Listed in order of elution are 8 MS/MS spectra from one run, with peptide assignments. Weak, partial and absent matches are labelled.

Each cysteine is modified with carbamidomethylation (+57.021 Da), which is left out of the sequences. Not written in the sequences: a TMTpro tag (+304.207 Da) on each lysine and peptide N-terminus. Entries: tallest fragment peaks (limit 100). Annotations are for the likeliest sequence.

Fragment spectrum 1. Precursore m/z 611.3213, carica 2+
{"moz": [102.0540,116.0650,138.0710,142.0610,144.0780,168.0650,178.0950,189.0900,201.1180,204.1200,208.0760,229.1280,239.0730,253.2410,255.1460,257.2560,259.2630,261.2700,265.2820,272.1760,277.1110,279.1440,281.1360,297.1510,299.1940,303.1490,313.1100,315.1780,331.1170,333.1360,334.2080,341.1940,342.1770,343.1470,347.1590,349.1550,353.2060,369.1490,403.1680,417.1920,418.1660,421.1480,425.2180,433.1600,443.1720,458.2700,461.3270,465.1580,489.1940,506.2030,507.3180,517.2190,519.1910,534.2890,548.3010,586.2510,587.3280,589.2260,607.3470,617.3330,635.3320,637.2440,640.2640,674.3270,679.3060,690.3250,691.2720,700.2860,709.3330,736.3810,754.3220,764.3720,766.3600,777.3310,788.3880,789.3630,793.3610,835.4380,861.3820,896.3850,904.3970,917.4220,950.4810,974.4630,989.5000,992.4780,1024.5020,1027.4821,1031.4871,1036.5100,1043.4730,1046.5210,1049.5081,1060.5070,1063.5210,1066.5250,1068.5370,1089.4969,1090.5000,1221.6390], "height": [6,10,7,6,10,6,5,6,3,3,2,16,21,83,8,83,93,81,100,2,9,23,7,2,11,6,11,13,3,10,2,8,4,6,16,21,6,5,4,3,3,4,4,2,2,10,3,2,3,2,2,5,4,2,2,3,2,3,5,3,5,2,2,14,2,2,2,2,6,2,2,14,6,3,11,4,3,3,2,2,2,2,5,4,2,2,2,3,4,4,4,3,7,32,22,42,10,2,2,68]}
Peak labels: imm. E 102.0540 | y2-NH3 255.1460 | y2 272.1760 | y3-H2O 341.1940 | y3-NH3 342.1770 | y4 458.2700 | b2 548.3010 | a3 607.3470 | b3-H2O 617.3330 | b3 635.3320 | a4 736.3810 | b4 764.3720 | y7 788.3880 | b6 950.4810 | precursor 1221.6390
Peptide candidates:
- ENSEVSPR | probable, 90%

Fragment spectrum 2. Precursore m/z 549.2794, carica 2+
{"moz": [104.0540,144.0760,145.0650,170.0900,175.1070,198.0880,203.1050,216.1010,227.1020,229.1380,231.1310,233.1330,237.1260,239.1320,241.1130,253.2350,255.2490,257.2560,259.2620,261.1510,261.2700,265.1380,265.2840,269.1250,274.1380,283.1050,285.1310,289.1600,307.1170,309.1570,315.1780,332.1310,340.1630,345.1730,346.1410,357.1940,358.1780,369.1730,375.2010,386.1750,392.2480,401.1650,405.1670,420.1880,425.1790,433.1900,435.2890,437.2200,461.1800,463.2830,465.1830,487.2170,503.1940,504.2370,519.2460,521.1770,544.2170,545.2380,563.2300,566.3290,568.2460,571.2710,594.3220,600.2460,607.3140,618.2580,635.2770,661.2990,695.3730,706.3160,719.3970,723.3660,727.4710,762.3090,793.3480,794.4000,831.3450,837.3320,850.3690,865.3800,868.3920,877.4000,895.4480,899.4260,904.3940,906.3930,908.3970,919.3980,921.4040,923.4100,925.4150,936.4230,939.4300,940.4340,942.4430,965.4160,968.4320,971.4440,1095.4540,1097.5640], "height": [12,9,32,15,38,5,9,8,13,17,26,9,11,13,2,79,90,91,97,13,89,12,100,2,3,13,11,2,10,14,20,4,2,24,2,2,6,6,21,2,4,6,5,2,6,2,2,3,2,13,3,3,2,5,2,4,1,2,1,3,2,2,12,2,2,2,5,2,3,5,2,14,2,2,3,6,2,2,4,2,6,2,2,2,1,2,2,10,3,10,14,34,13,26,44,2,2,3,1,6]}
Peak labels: imm. M 104.0540 | y3 375.2010 | b1 392.2480 | a2 435.2890 | b2 463.2830 | y4-NH3 487.2170 | y4 504.2370 | a3 566.3290 | b3 594.3220 | y5-NH3 618.2580 | y5 635.2770 | a4 695.3730 | y6 706.3160 | b4 723.3660 | b5 794.4000
Peptide candidates:
- SAMEAER | probable, 90%
From protein: Dolichyl-diphosphooligosaccharide--protein glycosyltransferase subunit 1 (Rpn1, G3HID0)
Residues: 567-573

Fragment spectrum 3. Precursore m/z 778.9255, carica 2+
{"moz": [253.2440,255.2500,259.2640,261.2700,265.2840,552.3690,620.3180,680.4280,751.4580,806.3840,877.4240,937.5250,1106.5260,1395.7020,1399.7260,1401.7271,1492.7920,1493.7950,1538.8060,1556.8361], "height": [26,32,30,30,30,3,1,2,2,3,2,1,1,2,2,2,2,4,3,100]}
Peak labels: y2 552.3690 | b3 620.3180 | y4 680.4280 | y5 751.4580 | b5 806.3840 | b6 877.4240 | y7 937.5250 | b9 1106.5260 | precursor 1556.8361
Peptide candidates:
- GEEGEAGATK | probable, 90%

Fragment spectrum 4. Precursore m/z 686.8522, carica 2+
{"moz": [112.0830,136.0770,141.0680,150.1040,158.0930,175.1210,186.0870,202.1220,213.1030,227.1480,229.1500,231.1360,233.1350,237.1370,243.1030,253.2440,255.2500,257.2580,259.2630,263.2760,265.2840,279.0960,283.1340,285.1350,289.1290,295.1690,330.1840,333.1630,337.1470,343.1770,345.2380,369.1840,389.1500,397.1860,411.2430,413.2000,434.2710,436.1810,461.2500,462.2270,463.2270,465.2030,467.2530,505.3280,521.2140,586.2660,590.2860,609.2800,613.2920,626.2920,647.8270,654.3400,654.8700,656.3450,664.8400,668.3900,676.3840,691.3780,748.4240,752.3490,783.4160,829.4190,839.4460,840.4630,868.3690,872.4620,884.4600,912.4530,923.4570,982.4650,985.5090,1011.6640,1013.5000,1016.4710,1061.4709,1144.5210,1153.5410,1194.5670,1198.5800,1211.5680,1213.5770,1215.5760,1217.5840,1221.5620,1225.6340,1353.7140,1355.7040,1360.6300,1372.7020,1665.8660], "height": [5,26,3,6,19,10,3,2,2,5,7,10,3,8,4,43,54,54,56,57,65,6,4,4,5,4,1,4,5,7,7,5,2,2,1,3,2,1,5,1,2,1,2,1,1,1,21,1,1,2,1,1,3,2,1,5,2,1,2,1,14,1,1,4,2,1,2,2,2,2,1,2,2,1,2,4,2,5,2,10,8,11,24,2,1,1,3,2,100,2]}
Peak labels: imm. Y 136.0770 | y1-NH3 158.0930 | y1 175.1210 | y3-NH3 343.1770 | y4 461.2500 | b2 505.3280 | y5 590.2860 | b3 668.3900 | b4 783.4160 | y7 868.3690 | a5 884.4600 | b5 912.4530 | a6 985.5090 | b6 1013.5000 | b8 1198.5800 | precursor 1372.7020
Peptide candidates:
- SIYDETQGR | probable, 90%

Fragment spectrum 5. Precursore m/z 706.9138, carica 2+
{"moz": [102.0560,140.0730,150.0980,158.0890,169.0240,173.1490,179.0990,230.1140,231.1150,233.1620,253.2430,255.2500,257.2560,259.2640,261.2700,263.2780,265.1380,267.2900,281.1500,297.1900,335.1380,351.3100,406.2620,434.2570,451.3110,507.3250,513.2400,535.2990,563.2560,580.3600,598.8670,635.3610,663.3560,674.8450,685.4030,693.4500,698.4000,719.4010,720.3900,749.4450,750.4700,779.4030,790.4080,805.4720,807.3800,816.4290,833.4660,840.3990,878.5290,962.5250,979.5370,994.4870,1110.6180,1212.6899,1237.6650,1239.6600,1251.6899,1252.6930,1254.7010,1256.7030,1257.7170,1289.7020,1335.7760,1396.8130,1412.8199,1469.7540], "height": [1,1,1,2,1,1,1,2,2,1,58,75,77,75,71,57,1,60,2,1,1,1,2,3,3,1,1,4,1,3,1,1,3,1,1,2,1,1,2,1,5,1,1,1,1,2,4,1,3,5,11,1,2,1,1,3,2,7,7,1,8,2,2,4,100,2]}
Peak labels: imm. E 102.0560 | a1 406.2620 | b1 434.2570 | y1 451.3110 | b2 535.2990 | y2 580.3600 | a3 635.3610 | b3 663.3560 | y3 693.4500 | precursor-NH3²⁺ 698.4000 | b4 720.3900 | y4 750.4700 | a5 805.4720 | b5-NH3 816.4290 | b5 833.4660 | y5 878.5290 | b6 962.5250 | precursor 1412.8199
Peptide candidates:
- ETQGIEK | probable, 90%
From protein: Catenin delta-1 isoform X9 (Ctnnd1, A0A9J7JUF5)
Residues: 798-804

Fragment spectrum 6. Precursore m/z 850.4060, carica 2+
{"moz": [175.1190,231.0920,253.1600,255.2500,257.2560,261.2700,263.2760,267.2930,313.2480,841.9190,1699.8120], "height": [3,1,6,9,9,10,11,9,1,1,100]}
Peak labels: y1 175.1190 | precursor 1699.8120
Peptide candidates:
- LSDCESSEEAIR | uncertain, 60%

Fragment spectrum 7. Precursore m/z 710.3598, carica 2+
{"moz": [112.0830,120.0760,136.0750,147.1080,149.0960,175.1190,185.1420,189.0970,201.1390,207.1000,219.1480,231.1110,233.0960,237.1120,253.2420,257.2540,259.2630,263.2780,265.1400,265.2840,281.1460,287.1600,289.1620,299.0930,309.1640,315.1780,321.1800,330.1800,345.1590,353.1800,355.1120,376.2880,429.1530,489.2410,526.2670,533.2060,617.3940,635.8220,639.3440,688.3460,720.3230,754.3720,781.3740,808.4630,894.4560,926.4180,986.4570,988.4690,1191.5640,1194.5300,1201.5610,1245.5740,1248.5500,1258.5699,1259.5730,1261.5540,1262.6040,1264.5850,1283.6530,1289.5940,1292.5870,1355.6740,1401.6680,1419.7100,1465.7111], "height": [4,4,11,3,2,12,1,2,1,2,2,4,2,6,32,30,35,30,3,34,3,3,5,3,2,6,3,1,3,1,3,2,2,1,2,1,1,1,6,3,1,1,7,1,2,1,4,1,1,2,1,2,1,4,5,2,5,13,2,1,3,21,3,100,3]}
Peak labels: imm. Y 136.0750 | y1 175.1190 | y4 526.2670 | y5 639.3440 | y6 754.3720 | b4 781.3740 | b5 894.4560 | y8 986.4570 | precursor 1419.7100
Peptide candidates:
- EMTDIYSTR | probable, 90%

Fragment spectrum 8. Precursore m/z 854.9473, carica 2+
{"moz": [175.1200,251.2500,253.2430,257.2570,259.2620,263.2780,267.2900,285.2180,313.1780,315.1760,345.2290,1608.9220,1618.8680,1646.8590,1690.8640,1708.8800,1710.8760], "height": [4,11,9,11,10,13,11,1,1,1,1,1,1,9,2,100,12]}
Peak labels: y1 175.1200 | y3 345.2290 | precursor 1708.8800
Peptide candidates:
- TAAVGEICEEGLR | uncertain, 60%

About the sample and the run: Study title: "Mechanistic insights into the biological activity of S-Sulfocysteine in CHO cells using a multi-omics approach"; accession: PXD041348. Sample: Cricetulus griseus. Experimental condition: run type: fraction series; strain: CHO-K1 GS; material: cells; extract: tryptic peptides, high pH reversed-phase fraction; fraction: fraction 1. Digestion protease: trypsin. Recorded on timsTOF Pro.